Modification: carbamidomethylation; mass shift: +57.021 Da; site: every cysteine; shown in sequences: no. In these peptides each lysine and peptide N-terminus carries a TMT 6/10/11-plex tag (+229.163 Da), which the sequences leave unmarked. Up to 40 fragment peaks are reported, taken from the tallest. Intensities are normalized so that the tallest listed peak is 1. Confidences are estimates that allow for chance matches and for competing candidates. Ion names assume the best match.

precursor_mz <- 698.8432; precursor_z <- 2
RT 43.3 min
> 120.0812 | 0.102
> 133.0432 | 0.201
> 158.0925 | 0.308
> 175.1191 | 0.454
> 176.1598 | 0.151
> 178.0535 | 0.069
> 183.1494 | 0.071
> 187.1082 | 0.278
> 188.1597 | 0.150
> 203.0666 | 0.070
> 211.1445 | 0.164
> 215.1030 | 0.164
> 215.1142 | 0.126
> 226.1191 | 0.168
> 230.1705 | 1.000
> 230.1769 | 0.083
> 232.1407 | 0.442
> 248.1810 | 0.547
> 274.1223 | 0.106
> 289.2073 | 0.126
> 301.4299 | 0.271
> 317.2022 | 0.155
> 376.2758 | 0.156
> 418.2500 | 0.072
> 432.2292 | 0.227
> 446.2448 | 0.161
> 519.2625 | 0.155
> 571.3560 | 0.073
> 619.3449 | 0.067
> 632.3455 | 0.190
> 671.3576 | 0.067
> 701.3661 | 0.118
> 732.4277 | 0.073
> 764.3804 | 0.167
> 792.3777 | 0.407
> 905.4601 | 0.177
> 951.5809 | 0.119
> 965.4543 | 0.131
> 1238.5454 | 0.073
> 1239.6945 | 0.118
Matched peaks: 230.17 = cleaved tag, 175.12 = y1+, 232.14 = y2+, 792.38 = b5+, 158.09 = y1-NH3+, 432.23 = b2+, 133.04 = immonium C(cam), 632.35 = b4+, 905.46 = b6+, 764.38 = a5+, 317.20 = b1+, 519.26 = b3+, 965.45 = y8+, 215.11 = y2-NH3+, 289.21 = a1+
Likeliest peptide: SDSLCLMEGR
Confidence: 0.99
Runners-up: -
Modifications: only the fixed ones; Chemical formula: C53[13C]4H98N15[15N]O20S2; Theoretical neutral mass: 1395.6689 Da; Error: +2.1 ppm; Matched intensity: 55%; Cleavages seen: 8 of 9; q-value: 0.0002; Organism: Mus musculus; Precursor neutral mass: 1395.672 Da; Order taken from the database: M7-E8

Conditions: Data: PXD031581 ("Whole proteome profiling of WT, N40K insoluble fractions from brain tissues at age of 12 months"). Source organism: Mus musculus. The sample: run type: fraction series; material: hippocampus; time: 12 months of age; extract: RIPA-insoluble fraction (8 M urea, 2% SDS); tmt mix: wild type and N40K transgenic; fraction: 35. enzyme=trypsin. Run on Q Exactive HF, fragmented with HCD.